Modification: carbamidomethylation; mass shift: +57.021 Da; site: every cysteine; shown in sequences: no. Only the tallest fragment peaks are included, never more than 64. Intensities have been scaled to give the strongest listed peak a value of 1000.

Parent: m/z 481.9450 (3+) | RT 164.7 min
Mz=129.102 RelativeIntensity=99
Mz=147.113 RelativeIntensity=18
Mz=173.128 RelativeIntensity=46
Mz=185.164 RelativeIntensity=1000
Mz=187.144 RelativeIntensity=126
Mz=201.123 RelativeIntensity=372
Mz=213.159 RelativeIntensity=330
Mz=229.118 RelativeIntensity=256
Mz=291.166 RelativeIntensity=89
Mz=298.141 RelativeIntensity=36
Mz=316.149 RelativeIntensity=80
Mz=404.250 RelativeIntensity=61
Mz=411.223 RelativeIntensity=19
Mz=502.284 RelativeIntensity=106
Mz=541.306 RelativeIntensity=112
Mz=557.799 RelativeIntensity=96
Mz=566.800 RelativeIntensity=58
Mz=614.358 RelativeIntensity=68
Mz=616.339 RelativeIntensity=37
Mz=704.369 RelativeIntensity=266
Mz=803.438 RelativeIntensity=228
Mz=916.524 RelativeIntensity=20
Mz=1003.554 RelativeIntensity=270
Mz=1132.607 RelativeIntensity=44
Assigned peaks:
y1	147.113
y3	291.166
y4	404.250
y5	541.306
y6	704.369
y7	803.438
y8	916.524
y9	1003.554
y9^2	502.284
y10	1132.607
y10^2	566.800
y11^2	616.339
b2	213.159
y1-H2O	129.102
y10-H2O^2	557.799
a2	185.164
SL-CO internal	173.128
SL internal	201.123
VE internal	229.118
VES-H2O internal	298.141
VES internal	316.149
Best hit: VIVESLVYHLSGK
Match probability: 0.99
Not ruled out: -
Modifications: none | Elemental formula: C67H110N16O19 | Explained intensity: 94% | Protein: Dienelactone hydrolase family protein (PP_4178, Q88FC0) | Taxon: Pseudomonas putida | Neutral mass: 1442.813 Da | Residues the ladder does not order: V1-I2, S11-G12

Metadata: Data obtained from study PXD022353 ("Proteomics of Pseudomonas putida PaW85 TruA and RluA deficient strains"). Organism(s): Pseudomonas putida KT2440. Conditions of this sample: strain: PaW85 (KT2440 isogenic); material: whole cells; genotype: wild type; medium: M9 glucose + casamino acids; time: mid-log phase. The proteins had been digested by trypsin. Instrument of acquisition: LTQ Orbitrap XL.